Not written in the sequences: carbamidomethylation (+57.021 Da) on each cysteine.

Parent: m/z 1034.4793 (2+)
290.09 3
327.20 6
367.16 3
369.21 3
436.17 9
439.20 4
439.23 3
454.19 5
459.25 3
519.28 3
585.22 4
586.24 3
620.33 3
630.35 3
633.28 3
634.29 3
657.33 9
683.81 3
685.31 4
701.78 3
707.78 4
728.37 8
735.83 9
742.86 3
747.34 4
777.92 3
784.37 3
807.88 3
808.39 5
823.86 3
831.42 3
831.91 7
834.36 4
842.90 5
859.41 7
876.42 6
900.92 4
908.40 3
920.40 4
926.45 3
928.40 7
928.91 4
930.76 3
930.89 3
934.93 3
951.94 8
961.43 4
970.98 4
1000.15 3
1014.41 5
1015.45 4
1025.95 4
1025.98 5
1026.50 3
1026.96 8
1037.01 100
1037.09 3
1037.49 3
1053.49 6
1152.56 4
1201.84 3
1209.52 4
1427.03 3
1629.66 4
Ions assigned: b3 327.20; y3 367.16; y4-18 436.17; y4 454.19; y5 585.22; b6 657.33; b13-18^2 683.81; b7 728.37; b15^2 807.88; b15^2 13C 808.39; a8 831.42; b16-17^2 842.90; b8 859.41; b17^2 908.40; y17^2 928.40; b18^2 951.94; y9 1015.45; p-17^2 1025.95; b10 1053.49; y11 1209.52
Best candidate: LVNLGCAMGHPSFVMSNSF
Probability: 99%
Modified residues: only the fixed ones | Error: +3.1 ppm | Matched intensity: 29% | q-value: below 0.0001 | Protein match: Adenosylhomocysteinase (AHCY, P23526) | Residues: 344-362 | Species: Homo sapiens | Order not shown by the fragments: L1-V2, L4-C6, G9-H10, P11-V14

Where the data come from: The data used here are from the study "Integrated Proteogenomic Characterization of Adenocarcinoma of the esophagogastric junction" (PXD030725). The sample was obtained from Homo sapiens. Sample conditions: material: esophagogastric junction tissue. The proteins underwent trypsin digestion. The instrument was autoflex.